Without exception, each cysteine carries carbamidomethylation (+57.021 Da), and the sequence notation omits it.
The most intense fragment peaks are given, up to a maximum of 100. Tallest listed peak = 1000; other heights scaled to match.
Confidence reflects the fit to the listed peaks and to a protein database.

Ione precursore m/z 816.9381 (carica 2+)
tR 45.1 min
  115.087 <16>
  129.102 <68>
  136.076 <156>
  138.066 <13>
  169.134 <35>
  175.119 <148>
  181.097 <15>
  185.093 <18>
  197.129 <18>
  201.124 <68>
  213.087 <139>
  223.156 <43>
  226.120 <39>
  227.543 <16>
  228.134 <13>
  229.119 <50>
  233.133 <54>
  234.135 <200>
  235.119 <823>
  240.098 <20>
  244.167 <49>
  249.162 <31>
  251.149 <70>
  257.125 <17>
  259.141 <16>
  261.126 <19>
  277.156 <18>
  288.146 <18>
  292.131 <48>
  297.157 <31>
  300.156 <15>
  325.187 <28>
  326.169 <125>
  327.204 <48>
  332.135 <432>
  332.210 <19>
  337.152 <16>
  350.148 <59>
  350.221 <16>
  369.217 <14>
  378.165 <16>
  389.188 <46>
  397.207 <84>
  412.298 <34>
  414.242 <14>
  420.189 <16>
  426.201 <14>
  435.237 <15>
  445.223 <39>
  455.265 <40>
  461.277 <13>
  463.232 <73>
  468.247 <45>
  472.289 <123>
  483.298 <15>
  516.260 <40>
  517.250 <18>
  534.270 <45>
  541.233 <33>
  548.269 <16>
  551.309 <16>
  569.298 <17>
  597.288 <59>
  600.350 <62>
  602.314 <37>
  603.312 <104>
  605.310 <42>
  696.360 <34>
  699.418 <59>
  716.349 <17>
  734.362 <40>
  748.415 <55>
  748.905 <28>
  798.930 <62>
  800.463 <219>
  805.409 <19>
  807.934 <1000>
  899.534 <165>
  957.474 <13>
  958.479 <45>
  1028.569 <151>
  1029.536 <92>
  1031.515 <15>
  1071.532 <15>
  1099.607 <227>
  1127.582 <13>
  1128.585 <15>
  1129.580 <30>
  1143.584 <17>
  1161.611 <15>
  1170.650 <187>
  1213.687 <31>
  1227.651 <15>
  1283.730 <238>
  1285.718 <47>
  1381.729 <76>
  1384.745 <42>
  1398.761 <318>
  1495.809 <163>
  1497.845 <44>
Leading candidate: HPDLAAEVTVQPVTR
Assignment confidence: firm, 99%
Modifications: none
Molecular formula: C71H117N21O23
Backbone bonds with an ion: 12 of 14
Source protein: Uroporphyrinogen decarboxylase (hemE, Q1D1F0)
Residues: 47-61
Stretches of unproven order: P12-T14
Annotation: 175.12: y1, 472.29: y4, 600.35: y5, 699.42: y6, 800.46: y7, 899.53: y8, 1028.57: y9, 1099.61: y10, 1170.65: y11, 1283.73: y12, 1398.76: y13, 1495.81: y14, 748.42: y14^2+, 235.12: b2, 350.15: b3, 463.23: b4, 534.27: b5, 605.31: b6, 1161.61: b11, 259.14: y2-NH3, 455.27: y4-NH3, 1381.73: y13-NH3, 332.14: b3-H2O, 445.22: b4-H2O, 516.26: b5-H2O, 716.35: b7-H2O, 1143.58: b11-H2O, 435.24: a4, 807.93: precursor-H2O^2+, 169.13: internal PV-CO, 185.09: internal PD-CO, 197.13: internal PV, 201.12: internal VT, 213.09: internal PD, 226.12: internal QP, 228.13: internal VQ, 229.12: internal DL, 300.16: internal DLA, 325.19: internal VQP, 326.17: internal PDL, 397.21: internal PDLA, 468.25: internal PDLAA, 597.29: internal PDLAAE

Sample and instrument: The sample originates from Myxococcus xanthus DK 1622. enzyme=trypsin. MS used: Q Exactive.